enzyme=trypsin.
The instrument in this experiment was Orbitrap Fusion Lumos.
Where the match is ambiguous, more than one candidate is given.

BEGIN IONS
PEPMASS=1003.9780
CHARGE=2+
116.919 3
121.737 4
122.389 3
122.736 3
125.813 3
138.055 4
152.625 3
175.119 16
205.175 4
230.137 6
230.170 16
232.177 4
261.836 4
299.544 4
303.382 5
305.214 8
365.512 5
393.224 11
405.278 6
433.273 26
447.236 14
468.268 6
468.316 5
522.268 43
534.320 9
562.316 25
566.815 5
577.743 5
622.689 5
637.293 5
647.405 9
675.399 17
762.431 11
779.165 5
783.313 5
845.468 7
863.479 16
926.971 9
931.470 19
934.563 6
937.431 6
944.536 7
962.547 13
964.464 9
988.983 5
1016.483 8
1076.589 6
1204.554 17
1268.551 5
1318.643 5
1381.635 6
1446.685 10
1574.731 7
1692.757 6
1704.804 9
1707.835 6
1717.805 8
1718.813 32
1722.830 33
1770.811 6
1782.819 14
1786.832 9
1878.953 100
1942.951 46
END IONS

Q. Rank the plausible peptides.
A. {"(tmtpro)-QELSTVNM(ox)M(ox)DEFAR": "99%"}

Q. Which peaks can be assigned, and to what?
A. 175.119 y1; 305.214 cleaved tag; 393.224 y3; 405.278 a1; 433.273 b1; 522.268 y4; 534.320 a2; 562.316 b2; 637.293 y5; 647.405 a3; 675.399 b3; 762.431 b4; 845.468 b5-H2O; 863.479 b5; 944.536 b6-H2O; 962.547 b6; 1076.589 b7; 1268.551 y11-CH4SO; 1381.635 y12-CH4SO

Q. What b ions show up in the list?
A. b1, b2, b3, b4, b5, b6 and b7.